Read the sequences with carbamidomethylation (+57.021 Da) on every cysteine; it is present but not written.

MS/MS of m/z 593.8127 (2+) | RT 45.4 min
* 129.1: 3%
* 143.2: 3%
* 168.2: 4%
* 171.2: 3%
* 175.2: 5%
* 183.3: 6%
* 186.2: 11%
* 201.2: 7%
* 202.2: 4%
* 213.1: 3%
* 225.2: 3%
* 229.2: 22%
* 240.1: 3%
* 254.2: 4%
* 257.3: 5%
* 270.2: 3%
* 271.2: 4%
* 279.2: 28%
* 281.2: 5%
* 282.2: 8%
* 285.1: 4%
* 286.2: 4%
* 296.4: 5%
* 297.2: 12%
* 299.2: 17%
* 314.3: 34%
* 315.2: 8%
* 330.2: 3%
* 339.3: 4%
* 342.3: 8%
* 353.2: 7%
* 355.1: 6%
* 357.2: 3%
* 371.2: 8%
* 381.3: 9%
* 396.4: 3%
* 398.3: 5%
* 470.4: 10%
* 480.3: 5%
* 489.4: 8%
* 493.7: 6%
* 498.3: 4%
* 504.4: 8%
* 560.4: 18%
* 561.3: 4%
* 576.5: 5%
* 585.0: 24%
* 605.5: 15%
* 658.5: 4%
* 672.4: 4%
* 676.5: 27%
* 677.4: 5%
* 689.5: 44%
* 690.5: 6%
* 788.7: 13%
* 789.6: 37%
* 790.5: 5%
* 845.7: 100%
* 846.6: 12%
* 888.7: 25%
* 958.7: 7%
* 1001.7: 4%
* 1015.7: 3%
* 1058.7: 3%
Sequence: GGGGIGVEASNLR (confidence 99%)
Formula: C48H83N17O18; Mass error: +0.5 ppm; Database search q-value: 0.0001; Protein's organism: Deinococcus radiodurans; Order not fixed by the main ion series: S10-L12
Ions assigned:
175.2	y1
201.2	a4
229.2	b4
270.2	y2-18
271.2	y2-17
314.3	a5
342.3	b5
381.3	b6-18
470.4	a7
480.3	b7-18
489.4	y4
498.3	b7
560.4	y5
561.3	y5 13C
585.0	precursor-18^2+
672.4	y6-17
689.5	y6
690.5	y6 13C
788.7	y7
845.7	y8
846.6	y8 13C
958.7	y9
1015.7	y10

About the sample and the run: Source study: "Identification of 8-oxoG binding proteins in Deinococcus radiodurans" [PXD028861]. Organism of origin: Deinococcus radiodurans R1 = ATCC 13939 = DSM 20539. Recorded for this sample: strain: R1 (ATCC 13939); material: whole-cell lysate; genotype: wild type; treatment: 8-oxoG-modified RNA bait; medium: TGY; time: harvested at OD600 0.8; extract: RNA affinity pull-down eluate. The peptides come from proteins digested with trypsin. Method used for fragmentation: HCD. Expect fragment mass errors of up to 0.5 m/z.